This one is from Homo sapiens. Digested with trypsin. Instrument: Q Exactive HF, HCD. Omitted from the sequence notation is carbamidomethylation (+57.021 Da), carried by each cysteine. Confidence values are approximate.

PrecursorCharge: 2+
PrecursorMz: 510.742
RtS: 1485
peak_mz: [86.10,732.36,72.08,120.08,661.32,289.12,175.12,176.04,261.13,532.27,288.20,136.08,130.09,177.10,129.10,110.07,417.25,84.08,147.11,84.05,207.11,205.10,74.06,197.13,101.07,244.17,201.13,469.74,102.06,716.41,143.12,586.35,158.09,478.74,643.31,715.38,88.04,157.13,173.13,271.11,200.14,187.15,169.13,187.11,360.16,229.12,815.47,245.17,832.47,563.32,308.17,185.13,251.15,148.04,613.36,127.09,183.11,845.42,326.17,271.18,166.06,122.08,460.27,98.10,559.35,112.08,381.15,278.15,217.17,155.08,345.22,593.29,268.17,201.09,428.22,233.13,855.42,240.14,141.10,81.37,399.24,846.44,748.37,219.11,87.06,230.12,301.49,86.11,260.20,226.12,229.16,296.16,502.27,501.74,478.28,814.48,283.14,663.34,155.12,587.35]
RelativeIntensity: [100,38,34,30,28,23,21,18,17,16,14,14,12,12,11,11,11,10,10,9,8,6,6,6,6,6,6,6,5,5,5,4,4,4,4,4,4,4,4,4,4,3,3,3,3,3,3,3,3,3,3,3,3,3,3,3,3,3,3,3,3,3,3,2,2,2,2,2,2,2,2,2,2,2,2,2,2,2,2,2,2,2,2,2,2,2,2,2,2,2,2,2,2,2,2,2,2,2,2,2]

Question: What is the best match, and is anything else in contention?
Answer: [+27.9949]-M[+15.9949]LAEDELR (probable)

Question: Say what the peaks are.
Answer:
mz,ion
175.12,y1+
288.20,y2+
417.25,y3+
532.27,y4+
661.32,y5+
732.36,y6+
176.04,b1+
289.12,b2+
360.16,b3+
158.09,y1-NH3+
271.18,y2-NH3+
399.24,y3-H2O+
643.31,y5-H2O+
271.11,b2-H2O+
296.16,b3-CH4SO+
148.04,a1+
261.13,a2+
478.74,precursor-CH4SO++
501.74,precursor-H2O++
157.13,internal LA-CO
185.13,internal LA
201.09,internal AE
84.05,imm E-H2O
86.10,imm L/I
88.04,imm D
102.06,imm E

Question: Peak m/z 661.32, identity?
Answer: m/z 661.32, ion y5+, the last 5 residues (EDELR), charge 1+.

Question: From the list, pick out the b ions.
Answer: b1, b2 and b3.

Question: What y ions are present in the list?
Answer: y1, y2, y3, y4, y5 and y6.

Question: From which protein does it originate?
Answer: ADP-ribosylation factor 1 (ARF1, P84077), residues 110 to 117; it is shared, with other genes numbering 1.